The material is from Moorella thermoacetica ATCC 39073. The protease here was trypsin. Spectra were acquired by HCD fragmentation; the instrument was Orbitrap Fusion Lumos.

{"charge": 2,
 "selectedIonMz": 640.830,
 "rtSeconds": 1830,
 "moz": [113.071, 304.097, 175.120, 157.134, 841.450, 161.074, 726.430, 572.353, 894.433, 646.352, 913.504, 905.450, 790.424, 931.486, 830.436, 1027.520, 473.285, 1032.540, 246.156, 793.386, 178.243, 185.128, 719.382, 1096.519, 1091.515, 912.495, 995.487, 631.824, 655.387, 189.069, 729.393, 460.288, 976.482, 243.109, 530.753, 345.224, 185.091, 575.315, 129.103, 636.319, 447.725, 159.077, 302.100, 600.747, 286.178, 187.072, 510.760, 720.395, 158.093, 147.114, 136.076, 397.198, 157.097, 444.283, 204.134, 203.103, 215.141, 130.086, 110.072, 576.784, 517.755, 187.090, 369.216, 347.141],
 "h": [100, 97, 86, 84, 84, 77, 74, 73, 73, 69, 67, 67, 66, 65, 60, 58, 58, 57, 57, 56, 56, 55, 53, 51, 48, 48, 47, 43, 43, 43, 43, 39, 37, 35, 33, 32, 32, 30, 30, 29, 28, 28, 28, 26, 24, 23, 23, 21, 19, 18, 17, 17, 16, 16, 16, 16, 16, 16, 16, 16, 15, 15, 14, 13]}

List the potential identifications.
  ALTTTM[+15.9949]ADTLAR - 99%

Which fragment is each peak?
157.134 → a2
158.093 → y1-NH3
175.120 → y1
185.128 → b2
246.156 → y2
286.178 → b3
369.216 → b4-H2O
397.198 → y7++
447.725 → y8++
460.288 → y4
575.315 → y5
631.824 → prec-H2O++
646.352 → y6
729.393 → y7-CH4SO
793.386 → y7
830.436 → y8-CH4SO
894.433 → y8
931.486 → y9-CH4SO
995.487 → y9
1032.540 → y10-CH4SO
1096.519 → y10

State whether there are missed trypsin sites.
Zero.